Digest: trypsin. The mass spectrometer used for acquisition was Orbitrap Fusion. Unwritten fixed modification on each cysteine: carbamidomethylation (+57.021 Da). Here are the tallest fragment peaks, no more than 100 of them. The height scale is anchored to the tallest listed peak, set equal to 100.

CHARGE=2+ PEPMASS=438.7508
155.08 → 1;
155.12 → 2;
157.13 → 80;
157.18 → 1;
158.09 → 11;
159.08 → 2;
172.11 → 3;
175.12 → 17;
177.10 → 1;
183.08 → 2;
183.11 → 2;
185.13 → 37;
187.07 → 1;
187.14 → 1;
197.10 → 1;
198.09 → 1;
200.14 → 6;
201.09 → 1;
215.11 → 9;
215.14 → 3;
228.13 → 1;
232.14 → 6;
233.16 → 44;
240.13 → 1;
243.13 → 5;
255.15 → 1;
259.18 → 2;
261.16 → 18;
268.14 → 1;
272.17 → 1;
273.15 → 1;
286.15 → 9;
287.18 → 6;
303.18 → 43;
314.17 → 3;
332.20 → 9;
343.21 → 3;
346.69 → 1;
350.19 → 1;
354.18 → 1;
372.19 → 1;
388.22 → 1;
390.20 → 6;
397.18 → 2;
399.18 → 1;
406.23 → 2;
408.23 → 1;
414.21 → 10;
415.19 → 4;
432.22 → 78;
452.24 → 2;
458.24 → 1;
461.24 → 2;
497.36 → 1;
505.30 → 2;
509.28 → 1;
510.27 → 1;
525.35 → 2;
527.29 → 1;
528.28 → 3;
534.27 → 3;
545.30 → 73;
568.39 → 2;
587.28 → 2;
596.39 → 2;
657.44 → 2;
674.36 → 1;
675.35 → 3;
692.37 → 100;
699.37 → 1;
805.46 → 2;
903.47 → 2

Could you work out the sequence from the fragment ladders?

The precursor has m/z 438.7508 and charge 2+, which gives a neutral mass of 875.487 Da.

y ions in order from the C-terminus, measured from water plus a proton (19.018):
y1 175.12: +156.10 = R
y2 232.14: +57.02 = G
y3 303.18: +71.04 = A
y4 432.22: +129.04 = E
y5 545.30: +113.08 = L/I
y6 692.37: +147.07 = F
y7 805.46: +113.09 = L/I
Delta (MH+ - last y): 71.03 = A

Take a proton (1.007) as the start and read the b series from the N-terminus:
b2 185.13: +184.12 = a gap, perhaps A + L/I
b3 332.20: +147.07 = F

The assignment is ALFLEAGR, and calculation gives its mass as 875.487 Da. Caveat: nothing in these steps tells L from I.

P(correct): 99%
Fragment ions: 175.12 -> y1 | 232.14 -> y2 | 303.18 -> y3 | 432.22 -> y4 | 545.30 -> y5 | 273.15 -> y5^2+ | 692.37 -> y6 | 346.69 -> y6^2+ | 805.46 -> y7 | 185.13 -> b2 | 332.20 -> b3 | 158.09 -> y1-NH3 | 215.11 -> y2-NH3 | 286.15 -> y3-NH3 | 414.21 -> y4-H2O | 415.19 -> y4-NH3 | 527.29 -> y5-H2O | 528.28 -> y5-NH3 | 674.36 -> y6-H2O | 675.35 -> y6-NH3 | 157.13 -> a2 | 183.08 -> EA-H2O internal | 201.09 -> EA internal | 215.14 -> LE-CO internal | 233.16 -> LF-CO internal | 243.13 -> LE internal | 261.16 -> LF internal | 314.17 -> LEA internal | 372.19 -> FLE-H2O internal | 390.20 -> FLE internal | 461.24 -> FLEA internal